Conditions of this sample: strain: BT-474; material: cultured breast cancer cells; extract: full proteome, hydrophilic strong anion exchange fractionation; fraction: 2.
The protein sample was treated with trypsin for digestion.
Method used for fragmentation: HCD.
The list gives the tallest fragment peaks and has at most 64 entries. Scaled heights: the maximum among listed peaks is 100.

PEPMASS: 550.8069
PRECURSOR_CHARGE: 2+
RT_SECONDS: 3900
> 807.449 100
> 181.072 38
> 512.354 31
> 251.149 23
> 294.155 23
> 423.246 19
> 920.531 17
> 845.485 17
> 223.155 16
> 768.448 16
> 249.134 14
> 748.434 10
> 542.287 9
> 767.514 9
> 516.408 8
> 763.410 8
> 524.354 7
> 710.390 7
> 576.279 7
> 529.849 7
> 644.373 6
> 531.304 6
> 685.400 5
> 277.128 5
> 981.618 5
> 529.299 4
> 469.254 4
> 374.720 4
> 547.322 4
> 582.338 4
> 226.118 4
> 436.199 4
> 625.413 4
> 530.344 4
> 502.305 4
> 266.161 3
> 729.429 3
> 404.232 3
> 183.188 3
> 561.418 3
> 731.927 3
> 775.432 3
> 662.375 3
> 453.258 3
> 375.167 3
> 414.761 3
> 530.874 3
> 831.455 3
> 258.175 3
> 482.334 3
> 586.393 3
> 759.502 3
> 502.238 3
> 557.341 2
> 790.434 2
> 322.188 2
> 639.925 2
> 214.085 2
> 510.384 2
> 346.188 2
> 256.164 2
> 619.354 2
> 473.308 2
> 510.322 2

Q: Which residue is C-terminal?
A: Arginine, i.e. R.

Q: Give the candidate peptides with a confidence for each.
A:
1. (+43.01)-HLPQIFFR [highly likely]

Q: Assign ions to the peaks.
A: 181.072 (b1), 226.118 (internal-PQ), 266.161 (a2), 294.155 (b2), 322.188 (y2), 404.232 (y6^2), 469.254 (y3), 502.238 (b4-17), 542.287 (precursor-17^2), 582.338 (y4), 710.390 (y5), 807.449 (y6), 920.531 (y7)

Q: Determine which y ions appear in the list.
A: y2, y3, y4, y5, y6 and y7.